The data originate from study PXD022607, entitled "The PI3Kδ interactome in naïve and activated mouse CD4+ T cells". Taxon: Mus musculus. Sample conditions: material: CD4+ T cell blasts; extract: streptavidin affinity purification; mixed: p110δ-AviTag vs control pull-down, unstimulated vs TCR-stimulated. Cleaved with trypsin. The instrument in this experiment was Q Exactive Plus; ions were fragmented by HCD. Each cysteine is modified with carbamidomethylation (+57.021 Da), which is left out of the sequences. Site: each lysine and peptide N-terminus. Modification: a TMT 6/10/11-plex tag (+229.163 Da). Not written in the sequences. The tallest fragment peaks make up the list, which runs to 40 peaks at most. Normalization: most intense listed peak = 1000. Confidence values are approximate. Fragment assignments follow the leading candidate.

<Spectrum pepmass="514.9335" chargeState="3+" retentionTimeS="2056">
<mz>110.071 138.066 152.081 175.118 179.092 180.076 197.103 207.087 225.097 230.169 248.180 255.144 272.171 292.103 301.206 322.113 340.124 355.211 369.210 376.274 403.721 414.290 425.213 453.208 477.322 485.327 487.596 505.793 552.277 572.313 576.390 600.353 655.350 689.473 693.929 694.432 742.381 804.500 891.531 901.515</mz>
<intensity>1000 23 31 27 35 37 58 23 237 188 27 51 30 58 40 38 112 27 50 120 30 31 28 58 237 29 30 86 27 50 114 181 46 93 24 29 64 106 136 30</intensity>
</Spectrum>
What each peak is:
Imm-H 110.07
internal-HS 225.10
cleaved tag 230.17
b4 600.35
internal-DHS 340.12
y7-CH4SO 742.38
internal-HS-CO 197.10
y2-NH3 255.14
y5 572.31
b5(2+) 369.21
y6-CH4SO 655.35
b1 301.21
internal-DHS-H2O 322.11
b2 414.29
y2 272.17
b6-H2O(2+) 403.72
b3 485.33
y3-H2O 355.21
y1 175.12
internal-HS-H2O 207.09
Call: ALADHSM(ox)AQTPR [0.99]
Calculated mass: 1541.7823 Da
Error: -2.4 ppm
Matched intensity: 64%
Cleavages seen: 8 of 11
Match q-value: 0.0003
Protein's organism: Mus musculus
Residues the ladder does not order: S6-M7, A8-T10